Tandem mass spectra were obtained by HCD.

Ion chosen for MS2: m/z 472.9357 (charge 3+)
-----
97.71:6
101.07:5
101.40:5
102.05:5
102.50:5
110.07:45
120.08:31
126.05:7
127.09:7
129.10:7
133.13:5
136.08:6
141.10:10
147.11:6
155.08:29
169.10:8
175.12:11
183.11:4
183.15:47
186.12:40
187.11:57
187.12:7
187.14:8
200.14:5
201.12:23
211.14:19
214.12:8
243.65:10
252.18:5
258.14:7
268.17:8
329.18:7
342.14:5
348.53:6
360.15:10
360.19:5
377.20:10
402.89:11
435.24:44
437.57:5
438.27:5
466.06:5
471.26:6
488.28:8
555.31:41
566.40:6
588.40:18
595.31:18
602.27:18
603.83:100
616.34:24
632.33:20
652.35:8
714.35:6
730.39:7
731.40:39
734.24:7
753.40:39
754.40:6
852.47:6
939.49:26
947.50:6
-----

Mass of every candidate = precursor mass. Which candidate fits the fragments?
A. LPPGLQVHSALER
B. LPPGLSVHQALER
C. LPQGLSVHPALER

Candidate B, LPPGLSVHQALER. Matched fragment ions of the b and y series: 7 for A, 11 for B and 5 for C.

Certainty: confident
Ions assigned: 175.12 [y1] | 488.28 [y4] | 616.34 [y5] | 753.40 [y6] | 377.20 [y6²⁺] | 852.47 [y7] | 939.49 [y8] | 555.31 [y10²⁺] | 603.83 [y11²⁺] | 402.89 [y11³⁺] | 652.35 [y12²⁺] | 435.24 [y12³⁺] | 211.14 [b2] | 471.26 [y4-NH3] | 595.31 [y11-NH3²⁺] | 183.15 [a2] | 127.09 [int PG-CO] | 155.08 [int PG] | 169.10 [int SV-H2O] | 183.11 [int LS-H2O] | 187.11 [int SV] | 201.12 [int LS] | 258.14 [int GLS] | 268.17 [int PGL] | 101.07 [Q immonium] | 102.05 [E immonium] | 110.07 [H immonium]